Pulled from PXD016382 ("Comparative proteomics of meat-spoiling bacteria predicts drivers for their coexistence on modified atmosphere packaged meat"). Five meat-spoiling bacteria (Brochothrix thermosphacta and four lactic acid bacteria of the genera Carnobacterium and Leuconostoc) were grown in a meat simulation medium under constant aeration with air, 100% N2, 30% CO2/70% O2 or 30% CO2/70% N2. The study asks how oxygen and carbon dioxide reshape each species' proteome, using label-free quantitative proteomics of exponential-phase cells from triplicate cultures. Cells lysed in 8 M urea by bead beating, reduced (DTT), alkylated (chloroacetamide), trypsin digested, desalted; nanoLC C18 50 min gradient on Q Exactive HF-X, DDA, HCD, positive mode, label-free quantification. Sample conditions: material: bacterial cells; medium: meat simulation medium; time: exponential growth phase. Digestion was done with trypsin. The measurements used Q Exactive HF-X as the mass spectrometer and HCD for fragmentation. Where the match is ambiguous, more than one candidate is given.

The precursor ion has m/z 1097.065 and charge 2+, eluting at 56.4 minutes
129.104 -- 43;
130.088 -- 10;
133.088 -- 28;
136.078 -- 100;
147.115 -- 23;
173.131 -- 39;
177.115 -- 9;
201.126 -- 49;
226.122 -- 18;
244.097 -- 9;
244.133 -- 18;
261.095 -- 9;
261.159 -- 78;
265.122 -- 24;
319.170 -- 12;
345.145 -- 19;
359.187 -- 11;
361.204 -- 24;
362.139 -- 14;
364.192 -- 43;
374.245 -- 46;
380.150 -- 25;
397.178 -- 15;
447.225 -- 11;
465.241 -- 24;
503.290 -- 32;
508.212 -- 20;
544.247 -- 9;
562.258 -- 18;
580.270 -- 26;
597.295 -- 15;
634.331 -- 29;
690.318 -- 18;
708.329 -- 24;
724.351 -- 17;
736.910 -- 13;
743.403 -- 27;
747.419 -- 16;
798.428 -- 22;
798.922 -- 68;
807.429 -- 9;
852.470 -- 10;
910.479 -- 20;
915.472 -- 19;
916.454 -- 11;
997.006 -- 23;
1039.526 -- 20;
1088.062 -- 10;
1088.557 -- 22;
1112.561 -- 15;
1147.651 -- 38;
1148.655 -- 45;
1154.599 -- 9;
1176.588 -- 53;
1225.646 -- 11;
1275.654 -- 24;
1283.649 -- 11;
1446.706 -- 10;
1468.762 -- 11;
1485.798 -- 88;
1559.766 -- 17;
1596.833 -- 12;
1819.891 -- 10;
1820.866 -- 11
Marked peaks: y1 +K 147.115, y2 +N 261.159, y3 +L 374.245, y4 +E 503.290, y5 +M 634.331, y6 +L 747.419, y7 +Y 910.479, y8 +E 1039.526, y9 +H 1176.588, y10 +V 1275.654, y12 +PI 1485.798, y12++ 743.403, y13++ +Q 807.429, y15++ +TD 915.472, y16++ +Y 997.006, b2 +SL 201.126, b3 +Y 364.192, b4 +T 465.241, b5 +D 580.270, b6 +Q 708.329, b10 1154.599, b11 +E 1283.649, b12 +Y 1446.706, b15 +LME 1819.891, y1-H2O 129.104, y1-NH3 130.088, y2-NH3 244.133, y12-NH3 1468.762, y13-NH3 1596.833, y13-H2O++ 798.428, y13-NH3++ 798.922, b4-H2O 447.225, b5-H2O 562.258, b6-H2O 690.318, a2 173.131, prec-H2O++ 1088.062, prec-NH3++ 1088.557, int QP 226.122, int DQ 244.097, int ME 261.095, int YT 265.122, int TDQ 345.145, int YTD-H2O 362.139, int YTD 380.150, int YTDQ 508.212, Y immonium 136.078
Matches:
1. SLYTDQPIVHEYLMELNK [99%]
Mods: none; Chemical formula: C99H153N23O31S; Share of listed intensity explained: 80%; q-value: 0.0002; Protein: Alpha,alpha-phosphotrehalase (treC, A0A7Z8D0K5); Residues: 218-235; Species: Carnobacterium divergens; Neutral mass: 2192.115 Da